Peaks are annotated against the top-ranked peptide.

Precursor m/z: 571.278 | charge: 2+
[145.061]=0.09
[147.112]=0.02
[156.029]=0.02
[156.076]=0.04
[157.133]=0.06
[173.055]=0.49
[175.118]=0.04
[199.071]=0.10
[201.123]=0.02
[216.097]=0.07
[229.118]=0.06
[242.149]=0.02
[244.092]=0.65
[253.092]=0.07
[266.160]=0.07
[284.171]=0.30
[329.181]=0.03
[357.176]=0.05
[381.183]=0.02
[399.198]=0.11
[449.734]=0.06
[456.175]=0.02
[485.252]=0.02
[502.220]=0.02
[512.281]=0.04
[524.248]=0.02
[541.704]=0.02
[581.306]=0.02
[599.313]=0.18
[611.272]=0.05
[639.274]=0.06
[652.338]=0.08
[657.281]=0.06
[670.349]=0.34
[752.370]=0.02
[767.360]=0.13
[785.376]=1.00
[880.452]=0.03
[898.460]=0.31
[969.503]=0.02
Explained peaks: 147.11 = y1 +K; 284.17 = y2 +H; 399.20 = y3 +D; 512.28 = y4 +I; 599.31 = y5 +S; 670.35 = y6 +A; 785.38 = y7 +D; 898.46 = y8 +I; 449.73 = y8++; 969.50 = y9 +A; 485.25 = y9++; 173.06 = b2 +DG; 244.09 = b3 +A; 357.18 = b4 +I; 266.16 = y2-H2O; 381.18 = y3-H2O; 581.31 = y5-H2O; 652.34 = y6-H2O; 767.36 = y7-H2O; 880.45 = y8-H2O; 145.06 = a2; 216.10 = a3; 329.18 = a4; 201.12 = internal SI; 229.12 = internal ID; 242.15 = internal GAI; 253.09 = internal DH
Match: DGAIDASIDHK, probability 99%
Modifications: none
Explained intensity: 89%
Bond coverage: 9 of 10
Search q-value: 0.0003
Neutral mass: 1140.541 Da

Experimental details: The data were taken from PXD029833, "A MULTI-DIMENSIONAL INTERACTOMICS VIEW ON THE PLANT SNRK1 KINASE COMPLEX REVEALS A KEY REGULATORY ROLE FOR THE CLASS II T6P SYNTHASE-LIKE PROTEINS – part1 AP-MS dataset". The biological source of the sample is Arabidopsis thaliana. Cleavage enzyme: trypsin.